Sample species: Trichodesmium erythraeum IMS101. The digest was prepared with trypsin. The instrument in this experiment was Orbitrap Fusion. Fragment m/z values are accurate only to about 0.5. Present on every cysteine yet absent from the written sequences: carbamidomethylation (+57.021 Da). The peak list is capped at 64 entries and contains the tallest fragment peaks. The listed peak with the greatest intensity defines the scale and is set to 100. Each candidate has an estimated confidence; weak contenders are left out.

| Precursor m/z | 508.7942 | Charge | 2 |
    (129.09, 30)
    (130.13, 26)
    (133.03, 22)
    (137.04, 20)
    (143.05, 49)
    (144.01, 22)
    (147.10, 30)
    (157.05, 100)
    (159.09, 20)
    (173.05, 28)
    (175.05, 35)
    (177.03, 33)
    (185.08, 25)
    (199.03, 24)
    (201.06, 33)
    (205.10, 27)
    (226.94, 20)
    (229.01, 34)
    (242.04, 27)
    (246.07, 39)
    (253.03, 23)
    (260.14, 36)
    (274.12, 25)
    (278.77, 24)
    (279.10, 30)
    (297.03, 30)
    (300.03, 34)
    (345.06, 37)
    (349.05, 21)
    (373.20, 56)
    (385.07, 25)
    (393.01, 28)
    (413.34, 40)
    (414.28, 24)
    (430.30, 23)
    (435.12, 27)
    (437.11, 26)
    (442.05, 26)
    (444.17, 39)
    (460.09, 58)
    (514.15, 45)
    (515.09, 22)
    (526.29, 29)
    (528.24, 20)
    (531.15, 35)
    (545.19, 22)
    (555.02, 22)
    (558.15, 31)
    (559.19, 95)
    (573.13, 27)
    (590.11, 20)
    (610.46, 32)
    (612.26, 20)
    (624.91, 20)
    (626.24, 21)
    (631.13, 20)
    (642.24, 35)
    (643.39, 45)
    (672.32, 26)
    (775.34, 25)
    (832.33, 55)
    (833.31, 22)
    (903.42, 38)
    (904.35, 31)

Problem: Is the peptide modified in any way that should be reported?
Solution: None.

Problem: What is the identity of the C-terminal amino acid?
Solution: Lysine, symbol K.

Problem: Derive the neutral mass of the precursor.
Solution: 1015.574 Da. Working: subtract the proton mass 1.00728 from the m/z, then multiply by 2.

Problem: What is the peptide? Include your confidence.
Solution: LACIADILK
Match confidence: confident

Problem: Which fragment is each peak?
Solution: 129.09 (y1-H2O) | 147.10 (y1) | 157.05 (a2) | 185.08 (b2) | 242.04 (y2-H2O) | 260.14 (y2) | 345.06 (b3) | 373.20 (y3) | 559.19 (y5) | 626.24 (b6-H2O) | 672.32 (y6) | 832.33 (y7) | 833.31 (y7+i) | 903.42 (y8)